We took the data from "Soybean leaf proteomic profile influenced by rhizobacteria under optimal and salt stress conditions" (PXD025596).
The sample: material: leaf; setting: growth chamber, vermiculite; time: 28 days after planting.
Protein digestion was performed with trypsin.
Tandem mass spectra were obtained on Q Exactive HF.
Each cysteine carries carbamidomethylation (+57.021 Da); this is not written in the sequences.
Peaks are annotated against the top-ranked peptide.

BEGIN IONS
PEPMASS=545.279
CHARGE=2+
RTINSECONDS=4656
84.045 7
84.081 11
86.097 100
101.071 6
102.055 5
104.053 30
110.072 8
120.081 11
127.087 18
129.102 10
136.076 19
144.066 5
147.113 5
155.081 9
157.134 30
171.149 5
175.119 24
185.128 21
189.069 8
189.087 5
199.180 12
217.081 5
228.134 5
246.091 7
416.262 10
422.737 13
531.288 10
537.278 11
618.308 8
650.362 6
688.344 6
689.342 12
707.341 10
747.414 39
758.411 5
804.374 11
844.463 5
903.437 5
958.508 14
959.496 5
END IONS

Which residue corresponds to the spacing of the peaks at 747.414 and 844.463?
Between the peaks lies a gap of 97.049, matching proline (P), for which the residue mass is 97.053.

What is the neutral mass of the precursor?
1088.543 Da, from (m/z − 1.00728) × 2.

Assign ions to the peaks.
175.119 y1 | 537.278 y4 | 650.362 y5 | 747.414 y6 | 844.463 y7 | 422.737 y7²⁺ | 958.508 y9 | 189.069 b2 | 246.091 b3 | 127.087 int GP-CO | 155.081 int GP | 84.045 immonium Q-NH3 | 86.097 immonium L/I | 101.071 immonium Q | 104.053 immonium M | 120.081 immonium F

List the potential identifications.
MGGPPLFSQR
Conf.: confident, 99%
Next best: none in contention

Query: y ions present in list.
y1, y4, y5, y6, y7 and y9.

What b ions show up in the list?
b2 and b3.

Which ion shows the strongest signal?
The ion immonium L/I gives the peak at m/z 86.097; it corresponds to the immonium ion of leucine or isoleucine.

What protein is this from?
Two-on-two hemoglobin-3 (GLYMA_14G140400, I1M9X1), residues 79 to 88 (not unique: other genes encoding it, 1).